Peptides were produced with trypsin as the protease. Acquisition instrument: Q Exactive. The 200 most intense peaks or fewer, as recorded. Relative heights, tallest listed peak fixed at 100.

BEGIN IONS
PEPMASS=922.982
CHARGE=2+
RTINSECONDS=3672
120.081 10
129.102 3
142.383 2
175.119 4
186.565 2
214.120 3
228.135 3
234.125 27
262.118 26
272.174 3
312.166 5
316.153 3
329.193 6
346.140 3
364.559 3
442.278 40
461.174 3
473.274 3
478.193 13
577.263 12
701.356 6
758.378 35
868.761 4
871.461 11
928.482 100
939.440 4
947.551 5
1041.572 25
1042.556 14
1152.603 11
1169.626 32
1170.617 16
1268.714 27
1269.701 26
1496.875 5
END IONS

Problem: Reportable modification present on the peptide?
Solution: Modifications to report: none.

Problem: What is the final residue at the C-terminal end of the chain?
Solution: Residue: arginine (R).

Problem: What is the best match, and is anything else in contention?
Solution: NFTDVVQIGIGGSDLGPR
Certainty: 0.99

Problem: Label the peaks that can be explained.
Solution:
- y1, 175.119
- y2, 272.174
- y3, 329.193
- y4, 442.278
- y7, 701.356
- y8, 758.378
- y9, 871.461
- y10, 928.482
- y11, 1041.572
- y12, 1169.626
- b2, 262.118
- b4, 478.193
- b5, 577.263
- y3-NH3, 312.166
- y12-NH3, 1152.603
- b3-NH3, 346.140
- a2, 234.125
- int VQ, 228.135
- imm F, 120.081